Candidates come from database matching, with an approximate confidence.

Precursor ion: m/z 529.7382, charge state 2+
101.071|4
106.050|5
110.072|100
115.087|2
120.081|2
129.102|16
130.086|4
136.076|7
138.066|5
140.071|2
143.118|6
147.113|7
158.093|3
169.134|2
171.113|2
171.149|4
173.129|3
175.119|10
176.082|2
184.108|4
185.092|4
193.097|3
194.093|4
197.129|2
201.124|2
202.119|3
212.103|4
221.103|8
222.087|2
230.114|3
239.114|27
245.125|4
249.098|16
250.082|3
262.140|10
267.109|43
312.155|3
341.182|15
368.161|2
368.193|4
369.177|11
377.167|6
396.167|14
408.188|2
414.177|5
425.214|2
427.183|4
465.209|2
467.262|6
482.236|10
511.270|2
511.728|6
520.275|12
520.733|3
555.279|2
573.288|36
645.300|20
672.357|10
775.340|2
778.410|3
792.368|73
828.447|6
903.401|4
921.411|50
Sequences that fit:
  HEFYGYSR: firm
Modified residues: none
Theoretical neutral mass: 1057.4617 Da
Mass error: +0.1 ppm
Intensity explained: 62%
Bonds covered: 6 of 7
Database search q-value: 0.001
Peaks accounted for:
101.071|4 unassigned
106.050|5 unassigned
110.072|100 H immonium
115.087|2 unassigned
120.081|2 F immonium
129.102|16 unassigned
130.086|4 unassigned
136.076|7 Y immonium
138.066|5 unassigned
140.071|2 unassigned
143.118|6 unassigned
147.113|7 unassigned
158.093|3 y1-NH3
169.134|2 unassigned
171.113|2 unassigned
171.149|4 unassigned
173.129|3 unassigned
175.119|10 y1
176.082|2 unassigned
184.108|4 unassigned
185.092|4 unassigned
193.097|3 unassigned
194.093|4 unassigned
197.129|2 unassigned
201.124|2 unassigned
202.119|3 unassigned
212.103|4 unassigned
221.103|8 unassigned
222.087|2 unassigned
230.114|3 unassigned
239.114|27 a2
245.125|4 y2-NH3
249.098|16 b2-H2O
250.082|3 unassigned
262.140|10 unassigned
267.109|43 b2
312.155|3 unassigned
341.182|15 unassigned
368.161|2 internal FYG
368.193|4 unassigned
369.177|11 unassigned
377.167|6 unassigned
396.167|14 b3-H2O
408.188|2 y3-NH3
414.177|5 b3
425.214|2 y3
427.183|4 unassigned
465.209|2 y4-NH3
467.262|6 unassigned
482.236|10 y4
511.270|2 unassigned
511.728|6 unassigned
520.275|12 unassigned
520.733|3 precursor-H2O^2+
555.279|2 unassigned
573.288|36 unassigned
645.300|20 y5
672.357|10 unassigned
775.340|2 y6-NH3
778.410|3 unassigned
792.368|73 y6
828.447|6 unassigned
903.401|4 y7-H2O
921.411|50 y7

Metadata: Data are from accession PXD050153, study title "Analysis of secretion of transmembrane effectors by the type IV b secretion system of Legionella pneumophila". This sample is of Legionella pneumophila origin. The study asks how transmembrane-domain effectors of Legionella pneumophila are secreted by the type IVb (Dot/Icm) secretion system. Bacterial crude membranes were separated on a sucrose density gradient into 12 fractions, and fractions were analysed by in-gel digestion and LC-MS/MS to profile effector localisation. Some inner membrane samples were urea-extracted before analysis. The protease used was trypsin. The peptide ions were fragmented by HCD; the mass spectrometer was Q Exactive.